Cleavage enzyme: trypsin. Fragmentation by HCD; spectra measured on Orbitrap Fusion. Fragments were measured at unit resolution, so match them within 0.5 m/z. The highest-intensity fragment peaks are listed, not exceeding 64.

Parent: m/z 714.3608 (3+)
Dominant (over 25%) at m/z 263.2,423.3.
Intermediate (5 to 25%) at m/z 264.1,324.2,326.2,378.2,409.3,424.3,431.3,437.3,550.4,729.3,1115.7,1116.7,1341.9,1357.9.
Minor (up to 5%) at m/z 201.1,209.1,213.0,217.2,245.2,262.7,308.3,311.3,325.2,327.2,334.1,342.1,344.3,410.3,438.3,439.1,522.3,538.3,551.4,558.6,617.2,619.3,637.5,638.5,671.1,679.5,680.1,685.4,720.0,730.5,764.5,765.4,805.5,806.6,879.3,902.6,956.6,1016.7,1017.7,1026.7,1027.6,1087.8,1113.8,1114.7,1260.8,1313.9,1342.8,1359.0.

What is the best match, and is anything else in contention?
1. VPFSAFRPVNPEDPPLDPF: near certain, 99%

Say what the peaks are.
263.2,y2
378.2,y3
685.4,y6
344.3,b3
431.3,b4
805.5,b7
902.6,b8
1115.7,b10
558.6,b10 2+
729.3,b13 2+
245.2,y2-H2O
326.2,b3-H2O
806.6,b7 13C
1116.7,b10 13C

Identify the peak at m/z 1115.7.
At m/z 1115.7 the ion is b10, which denotes the first 10 residues (VPFSAFRPVN), charge 1+.

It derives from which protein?
Protein HIGH CHLOROPHYLL FLUORESCENCE PHENOTYPE 173, chloroplastic (HCF173, Q8W4D6), residues 403 to 421; it is shared, with other genes numbering 3.

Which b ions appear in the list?
b3, b4, b7, b8, b10 and b13.